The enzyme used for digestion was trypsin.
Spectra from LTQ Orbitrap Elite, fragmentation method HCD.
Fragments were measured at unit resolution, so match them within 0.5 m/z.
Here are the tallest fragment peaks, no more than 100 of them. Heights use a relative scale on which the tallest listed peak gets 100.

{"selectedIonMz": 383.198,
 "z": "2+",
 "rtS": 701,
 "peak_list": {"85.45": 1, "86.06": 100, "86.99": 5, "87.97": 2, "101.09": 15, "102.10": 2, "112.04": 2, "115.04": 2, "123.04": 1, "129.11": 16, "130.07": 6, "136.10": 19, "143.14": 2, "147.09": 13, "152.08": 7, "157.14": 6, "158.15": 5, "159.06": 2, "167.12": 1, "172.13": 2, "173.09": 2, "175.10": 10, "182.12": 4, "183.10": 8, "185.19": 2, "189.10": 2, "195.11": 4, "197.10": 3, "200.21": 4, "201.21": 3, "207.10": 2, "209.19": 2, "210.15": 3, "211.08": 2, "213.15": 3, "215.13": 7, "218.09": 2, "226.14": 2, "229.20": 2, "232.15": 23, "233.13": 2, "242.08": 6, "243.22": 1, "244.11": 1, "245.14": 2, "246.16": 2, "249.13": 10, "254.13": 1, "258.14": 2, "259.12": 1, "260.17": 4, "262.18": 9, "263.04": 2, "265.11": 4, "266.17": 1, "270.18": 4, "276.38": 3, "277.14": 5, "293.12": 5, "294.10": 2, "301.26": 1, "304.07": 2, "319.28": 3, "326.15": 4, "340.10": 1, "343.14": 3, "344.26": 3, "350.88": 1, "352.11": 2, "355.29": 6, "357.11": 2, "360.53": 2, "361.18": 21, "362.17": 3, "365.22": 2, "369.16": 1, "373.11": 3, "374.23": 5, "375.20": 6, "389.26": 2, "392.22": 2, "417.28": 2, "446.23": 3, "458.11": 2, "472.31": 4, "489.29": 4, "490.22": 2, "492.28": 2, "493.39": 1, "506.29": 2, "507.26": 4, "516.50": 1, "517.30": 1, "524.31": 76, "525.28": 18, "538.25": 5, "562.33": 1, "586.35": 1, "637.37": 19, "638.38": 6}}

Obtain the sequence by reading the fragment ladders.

Precursor m/z 383.198 at 2+ works out to 764.381 Da neutral mass.

y series, reading in from the C-terminus, initial value water plus a proton (19.018):
y1 175.10: +156.08 = R
y2 232.15: +57.05 = G
y3 361.18: +129.03 = E
y4 524.31: +163.13 = Y
y5 637.37: +113.06 = L/I
Gap from the last y ion to MH+: 128.02 = a gap consistent with K/Q, or A + G

With a proton (1.007) as the starting point, the b ladder from the N-terminus reads:
b? 129.11: +128.10 = a gap consistent with K/Q, or A + G
b? 242.08: +112.97 = L/I

These steps get as far as <128.10>LYEGR, leaving the gaps open. I and L are not distinguished.

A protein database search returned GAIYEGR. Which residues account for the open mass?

- GA: calculated 128.059, observed 128.10
Peptide mass: 764.382 Da (calculated).

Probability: 99%
Explained peaks:
  86.06 imm(L/I)
  101.09 a2
  129.11 b2
  136.10 imm(Y)
  157.14 y1-H2O
  175.10 y1
  215.13 y2-NH3
  232.15 y2
  242.08 b3
  343.14 y3-H2O
  361.18 y3
  362.17 y3 iso1
  507.26 y4-NH3
  524.31 y4
  525.28 y4 iso1
  637.37 y5
  638.38 y5 iso1